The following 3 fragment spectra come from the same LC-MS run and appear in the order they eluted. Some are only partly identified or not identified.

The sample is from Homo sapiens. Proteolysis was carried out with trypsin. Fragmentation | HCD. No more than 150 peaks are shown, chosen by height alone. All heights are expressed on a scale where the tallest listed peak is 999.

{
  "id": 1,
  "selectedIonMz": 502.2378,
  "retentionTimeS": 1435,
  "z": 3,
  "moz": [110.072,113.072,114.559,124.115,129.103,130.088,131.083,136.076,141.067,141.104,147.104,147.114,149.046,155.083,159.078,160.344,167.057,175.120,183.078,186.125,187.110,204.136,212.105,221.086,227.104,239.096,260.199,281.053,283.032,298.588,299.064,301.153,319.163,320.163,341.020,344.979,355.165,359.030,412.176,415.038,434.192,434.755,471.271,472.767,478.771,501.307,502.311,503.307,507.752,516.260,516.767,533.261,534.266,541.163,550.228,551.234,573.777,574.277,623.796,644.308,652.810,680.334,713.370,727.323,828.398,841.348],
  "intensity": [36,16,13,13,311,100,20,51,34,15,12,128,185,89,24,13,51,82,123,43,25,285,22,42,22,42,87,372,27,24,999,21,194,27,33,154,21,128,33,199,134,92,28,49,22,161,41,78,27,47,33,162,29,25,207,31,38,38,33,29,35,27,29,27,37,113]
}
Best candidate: EAGTDNRN[+0.9840]IVDDGK 0.55 / EAGTDN[+0.9840]RNIVDDGK 0.40
Ion assignments under the best match: 129.10 = y1-H2O, 130.09 = y1-NH3, 147.11 = y1, 183.08 = b2-H2O, 186.13 = y2-H2O, 187.11 = y2-NH3, 204.14 = y2, 301.15 = y3-H2O, 319.16 = y3, 320.16 = y3 13C, 434.19 = y4, 507.75 = y9-NH3++, 516.26 = y9++, 533.26 = y5, 534.27 = y5 13C, 573.78 = y10++, 574.28 = y10++ 13C, 652.81 = y12++, 841.35 = b8-H2O

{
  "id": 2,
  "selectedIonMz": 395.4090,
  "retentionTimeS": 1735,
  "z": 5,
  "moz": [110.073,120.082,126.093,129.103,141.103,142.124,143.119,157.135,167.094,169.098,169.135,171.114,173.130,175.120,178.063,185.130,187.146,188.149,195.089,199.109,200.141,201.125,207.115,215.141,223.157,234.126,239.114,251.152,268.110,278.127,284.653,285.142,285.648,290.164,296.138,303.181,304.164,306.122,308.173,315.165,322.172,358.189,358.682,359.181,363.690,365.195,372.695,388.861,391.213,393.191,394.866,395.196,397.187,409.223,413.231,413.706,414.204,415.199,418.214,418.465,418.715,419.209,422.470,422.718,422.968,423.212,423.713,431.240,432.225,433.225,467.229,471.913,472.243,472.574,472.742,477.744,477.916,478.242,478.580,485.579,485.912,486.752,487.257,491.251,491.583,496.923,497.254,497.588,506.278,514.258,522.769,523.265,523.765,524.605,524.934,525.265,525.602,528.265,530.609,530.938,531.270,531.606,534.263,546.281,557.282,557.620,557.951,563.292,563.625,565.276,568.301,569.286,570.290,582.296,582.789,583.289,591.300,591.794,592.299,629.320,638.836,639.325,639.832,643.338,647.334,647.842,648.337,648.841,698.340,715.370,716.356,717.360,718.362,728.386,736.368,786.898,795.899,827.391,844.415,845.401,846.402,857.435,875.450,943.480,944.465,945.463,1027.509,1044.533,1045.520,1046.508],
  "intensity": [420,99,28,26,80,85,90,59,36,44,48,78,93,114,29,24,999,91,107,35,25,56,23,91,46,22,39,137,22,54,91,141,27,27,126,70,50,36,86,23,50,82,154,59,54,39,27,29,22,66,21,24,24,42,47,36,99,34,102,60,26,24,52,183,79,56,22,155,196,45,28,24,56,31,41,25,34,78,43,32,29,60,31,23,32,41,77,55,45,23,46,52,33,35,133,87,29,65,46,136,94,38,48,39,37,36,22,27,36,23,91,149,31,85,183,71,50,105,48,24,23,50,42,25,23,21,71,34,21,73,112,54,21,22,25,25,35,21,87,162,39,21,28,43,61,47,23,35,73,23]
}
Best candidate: TIAPTGHLHTVEFHQQ[+0.9840]R 0.50 / TIAPTGHLHTVEFHQ[+0.9840]QR 0.50
Ion assignments under the best match: 110.07 = immonium H, 120.08 = immonium F, 141.10 = internal AP-CO, 157.14 = internal IA-CO, 167.09 = internal GH-CO, 169.10 = internal AP, 171.11 = internal PT-CO, 173.13 = internal TV-CO, 175.12 = y1, 185.13 = internal IA, 187.15 = a2, 188.15 = a2 13C, 195.09 = internal GH, 199.11 = internal PT, 201.13 = internal TV, 215.14 = b2, 223.16 = internal HL-CO, 251.15 = internal HL, 278.13 = internal TGH-H2O, 285.14 = y4++, 296.14 = internal TGH, 304.16 = y2, 308.17 = internal GHL, 358.68 = y5++, 359.18 = y5++ 13C, 393.19 = internal PTGH, 409.22 = internal TGHL, 414.20 = y6-H2O++, 415.20 = y3-NH3, 423.21 = y6++, 423.71 = y6++ 13C, 432.23 = y3, 433.23 = y3 13C, 467.23 = internal HTVE, 478.24 = y11+++, 478.58 = y11+++ 13C, 497.25 = y12+++, 497.59 = y12+++ 13C, 506.28 = b10-H2O++, 514.26 = y8-H2O++, 523.27 = y8++, 523.77 = y8++ 13C, 530.94 = y13+++, 531.27 = y13+++ 13C, 531.61 = y13+++ 13C2, 557.28 = b15+++, 557.62 = b15+++ 13C, 557.95 = b15+++ 13C2, 563.29 = y14+++, 563.63 = y14+++ 13C, 569.29 = y4, 570.29 = y4 13C, 582.79 = y9-H2O++, 583.29 = y9-H2O++ 13C, 591.79 = y9++, 592.30 = y9++ 13C, 639.33 = y10-H2O++, 639.83 = y10-H2O++ 13C, 643.34 = internal PTGHLH, 648.34 = y10++, 648.84 = y10++ 13C, 716.36 = y5, 717.36 = y5 13C, 718.36 = y5 13C2, 736.37 = y12-H2O++, 786.90 = y13-H2O++, 795.90 = y13++, 827.39 = y6-H2O, 844.42 = y14++, 845.40 = y6, 846.40 = y6 13C, 944.47 = y7, 945.46 = y7 13C, 1027.51 = y8-H2O, 1045.52 = y8

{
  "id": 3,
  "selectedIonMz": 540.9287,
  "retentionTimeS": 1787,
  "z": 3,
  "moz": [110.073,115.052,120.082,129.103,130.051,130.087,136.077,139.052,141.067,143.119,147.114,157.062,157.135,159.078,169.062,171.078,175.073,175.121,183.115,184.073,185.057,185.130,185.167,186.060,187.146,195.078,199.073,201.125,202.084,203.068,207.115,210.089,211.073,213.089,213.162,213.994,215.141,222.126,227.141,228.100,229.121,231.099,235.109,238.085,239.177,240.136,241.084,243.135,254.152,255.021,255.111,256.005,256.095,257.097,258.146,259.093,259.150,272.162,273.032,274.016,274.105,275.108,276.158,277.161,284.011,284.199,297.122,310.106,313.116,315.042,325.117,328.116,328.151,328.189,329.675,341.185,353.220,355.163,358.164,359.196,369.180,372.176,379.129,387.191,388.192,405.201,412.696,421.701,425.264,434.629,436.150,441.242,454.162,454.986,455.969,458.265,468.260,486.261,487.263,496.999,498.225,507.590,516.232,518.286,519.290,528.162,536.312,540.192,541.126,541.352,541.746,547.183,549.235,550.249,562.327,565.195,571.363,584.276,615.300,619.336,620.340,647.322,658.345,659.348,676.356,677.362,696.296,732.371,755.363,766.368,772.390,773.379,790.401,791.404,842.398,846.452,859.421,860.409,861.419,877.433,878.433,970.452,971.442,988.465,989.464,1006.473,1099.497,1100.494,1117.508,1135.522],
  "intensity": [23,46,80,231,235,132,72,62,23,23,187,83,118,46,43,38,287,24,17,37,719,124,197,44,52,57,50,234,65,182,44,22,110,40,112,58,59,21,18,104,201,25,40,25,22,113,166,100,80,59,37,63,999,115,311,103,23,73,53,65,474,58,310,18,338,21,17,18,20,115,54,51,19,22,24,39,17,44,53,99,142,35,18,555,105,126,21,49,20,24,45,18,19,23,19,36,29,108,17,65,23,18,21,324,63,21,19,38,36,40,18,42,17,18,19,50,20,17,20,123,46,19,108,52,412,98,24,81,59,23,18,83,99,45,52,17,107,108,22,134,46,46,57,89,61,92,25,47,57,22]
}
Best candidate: DSALVEESNGTLEEK 0.99
PTMs: none
Formula: C66H109N17O30
Monoisotopic mass: 1619.7526 Da
Error: +7.2 ppm
Order not fixed by the main ion series: D1-S2
Ion assignments: 129.10 = y1-H2O, 130.09 = y1-NH3, 141.07 = internal SA-H2O, 147.11 = y1, 157.14 = internal AL-CO, 159.08 = internal SA, 175.07 = a2, 184.07 = internal SN-H2O, 185.06 = b2-H2O, 185.13 = internal AL, 185.17 = internal LV-CO, 186.06 = b2-H2O 13C, 187.15 = internal TL-CO, 201.13 = internal VE-CO, 202.08 = internal SN, 203.07 = b2, 213.16 = internal LV, 215.14 = internal TL, 229.12 = internal VE, 231.10 = internal EE-CO, 241.08 = internal EE-H2O, 243.14 = internal LE, 254.15 = internal SAL-H2O, 256.10 = b3-H2O, 257.10 = b3-H2O 13C, 258.15 = y2-H2O, 259.09 = internal EE, 259.15 = y2-H2O 13C, 272.16 = internal SAL, 274.11 = b3, 275.11 = b3 13C, 276.16 = y2, 277.16 = y2 13C, 284.20 = internal ALV, 329.68 = y6-H2O++, 358.16 = internal VEE, 359.20 = a4, 369.18 = b4-H2O, 387.19 = b4, 388.19 = b4 13C, 405.20 = y3, 458.27 = a5, 486.26 = b5, 487.26 = b5 13C, 518.29 = y4, 519.29 = y4 13C, 615.30 = b6, 619.34 = y5, 620.34 = y5 13C, 658.35 = y6-H2O, 659.35 = y6-H2O 13C, 676.36 = y6, 677.36 = y6 13C, 772.39 = y7-H2O, 773.38 = y7-NH3, 790.40 = y7, 791.40 = y7 13C, 859.42 = y8-H2O, 860.41 = y8-NH3, 861.42 = y8-NH3 13C, 877.43 = y8, 878.43 = y8 13C, 988.47 = y9-H2O, 989.46 = y9-H2O 13C, 1006.47 = y9, 1117.51 = y10-H2O, 1135.52 = y10